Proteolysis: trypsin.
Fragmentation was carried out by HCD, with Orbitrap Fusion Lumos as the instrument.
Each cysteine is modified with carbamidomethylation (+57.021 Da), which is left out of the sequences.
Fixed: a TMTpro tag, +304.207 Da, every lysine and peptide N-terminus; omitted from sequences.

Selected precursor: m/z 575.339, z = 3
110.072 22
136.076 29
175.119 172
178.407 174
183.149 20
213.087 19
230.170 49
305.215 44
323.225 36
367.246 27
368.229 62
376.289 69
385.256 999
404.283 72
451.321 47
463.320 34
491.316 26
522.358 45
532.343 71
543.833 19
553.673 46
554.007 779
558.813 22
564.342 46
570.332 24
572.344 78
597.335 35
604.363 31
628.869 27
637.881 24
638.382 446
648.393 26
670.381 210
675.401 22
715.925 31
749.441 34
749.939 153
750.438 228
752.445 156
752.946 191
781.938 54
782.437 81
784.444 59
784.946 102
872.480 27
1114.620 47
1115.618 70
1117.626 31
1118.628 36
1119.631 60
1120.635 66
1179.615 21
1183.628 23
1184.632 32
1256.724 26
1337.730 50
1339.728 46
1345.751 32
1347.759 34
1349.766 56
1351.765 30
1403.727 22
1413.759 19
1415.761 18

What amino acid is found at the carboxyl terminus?
R = arginine.

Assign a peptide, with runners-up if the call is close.
* VSM(+15.99)GKPDPLR - firm

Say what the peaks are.
175.119  y1
385.256  y3
597.335  y5
543.833  y7++
404.283  b1
491.316  b2
564.342  b5++
670.381  b7++
367.246  y3-H2O
368.229  y3-NH3
1256.724  y9-CH4SO
376.289  a1
463.320  a2
554.007  precursor-CH4SO+++
305.215  intact tag